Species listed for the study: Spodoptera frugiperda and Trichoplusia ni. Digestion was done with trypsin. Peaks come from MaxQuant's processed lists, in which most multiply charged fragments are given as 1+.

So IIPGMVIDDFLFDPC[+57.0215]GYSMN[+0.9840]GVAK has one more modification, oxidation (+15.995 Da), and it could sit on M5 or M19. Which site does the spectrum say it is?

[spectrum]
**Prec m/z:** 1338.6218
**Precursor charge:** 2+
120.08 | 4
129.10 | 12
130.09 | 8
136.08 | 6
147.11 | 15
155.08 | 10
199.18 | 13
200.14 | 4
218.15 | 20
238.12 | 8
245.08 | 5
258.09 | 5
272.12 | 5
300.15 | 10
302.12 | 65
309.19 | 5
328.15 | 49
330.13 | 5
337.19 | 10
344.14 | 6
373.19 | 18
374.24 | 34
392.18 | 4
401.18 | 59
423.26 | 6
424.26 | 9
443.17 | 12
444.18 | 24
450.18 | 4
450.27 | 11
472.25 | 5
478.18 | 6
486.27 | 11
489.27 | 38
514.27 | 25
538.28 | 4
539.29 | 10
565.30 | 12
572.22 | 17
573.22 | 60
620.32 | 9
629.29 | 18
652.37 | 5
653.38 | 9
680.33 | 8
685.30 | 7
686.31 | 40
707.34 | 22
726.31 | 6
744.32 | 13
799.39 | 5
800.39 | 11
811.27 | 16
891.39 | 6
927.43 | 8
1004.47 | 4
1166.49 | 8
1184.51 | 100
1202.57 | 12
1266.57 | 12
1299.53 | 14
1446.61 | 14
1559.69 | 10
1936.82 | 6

The site turns out to be M5: IIPGM[+15.9949]VIDDFLFDPC[+57.0215]GYSMN[+0.9840]GVAK. y7 at 707.34, y11 at 1184.51 and y12 at 1299.53: consistent with M5, not with M19.

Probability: 90%
Alternative assignments: IIP[+15.9949]GMVIDDFLFDPC[+57.0215]GYSMN[+0.9840]GVAK (5%)
Matched peaks, assuming the first:
imm F	120.08
y1-H2O	129.10
y1-NH3	130.09
imm Y	136.08
y1	147.11
a2	199.18
y2-H2O	200.14
y2	218.15
int. N[+0.9840]GV	272.12
int. PGM[+15.9949]	302.12
int. IDD	344.14
y4	374.24
int. PGM[+15.9949]V	401.18
int. PC[+57.0215]GY	478.18
y5	489.27
int. PGM[+15.9949]VI	514.27
int. PGM[+15.9949]VID	629.29
y7	707.34
y11-H2O	1166.49
y11	1184.51
y12	1299.53
y13	1446.61
y14	1559.69
y17	1936.82